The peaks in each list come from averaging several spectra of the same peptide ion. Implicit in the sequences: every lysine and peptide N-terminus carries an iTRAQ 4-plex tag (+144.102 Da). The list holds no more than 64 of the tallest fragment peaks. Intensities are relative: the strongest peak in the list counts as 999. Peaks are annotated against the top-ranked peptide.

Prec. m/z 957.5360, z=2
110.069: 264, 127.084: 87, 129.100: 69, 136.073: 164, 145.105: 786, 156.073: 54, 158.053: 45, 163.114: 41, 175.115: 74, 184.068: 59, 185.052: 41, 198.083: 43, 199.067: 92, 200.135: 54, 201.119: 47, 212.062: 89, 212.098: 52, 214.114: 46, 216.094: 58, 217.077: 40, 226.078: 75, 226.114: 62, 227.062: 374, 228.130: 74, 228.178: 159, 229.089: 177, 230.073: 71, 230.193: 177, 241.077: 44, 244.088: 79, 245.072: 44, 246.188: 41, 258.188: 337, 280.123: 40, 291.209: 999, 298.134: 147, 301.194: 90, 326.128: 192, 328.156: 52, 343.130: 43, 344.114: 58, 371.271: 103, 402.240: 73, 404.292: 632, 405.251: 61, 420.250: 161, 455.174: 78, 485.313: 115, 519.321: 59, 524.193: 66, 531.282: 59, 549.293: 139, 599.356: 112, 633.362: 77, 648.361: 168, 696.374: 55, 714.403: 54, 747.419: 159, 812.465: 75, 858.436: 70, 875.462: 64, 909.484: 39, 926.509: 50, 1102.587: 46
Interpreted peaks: whole tag at 145.105; a1+ at 230.193; b1+ at 258.188; y1+ at 291.209; NNV internal at 328.156; NNN internal at 343.130; NND internal at 344.114; b2+ at 371.271; y2+ at 404.292; b3+ at 485.313; y3+ at 519.321; b4+ at 599.356; y4+ at 633.362; b5-NH3+ at 696.374; b6+ at 812.465; y6-NH3+ at 858.436; y6+ at 875.462; b7-NH3+ at 909.484; b7+ at 926.509; y8+ at 1102.587
Candidate: IINNNVNIQNNDIK (confident, 99%)
PTMs: only the fixed ones; Molecular formula: C76[13C]6H140N24[15N]2O26; Monoisotopic mass: 1913.0574 Da; Cleavages seen: 11 of 13; Residues whose order the peaks leave open: N5-V6, Q9-N10

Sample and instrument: The sample comes from Plasmodium falciparum. The spectra were recorded with HCD fragmentation.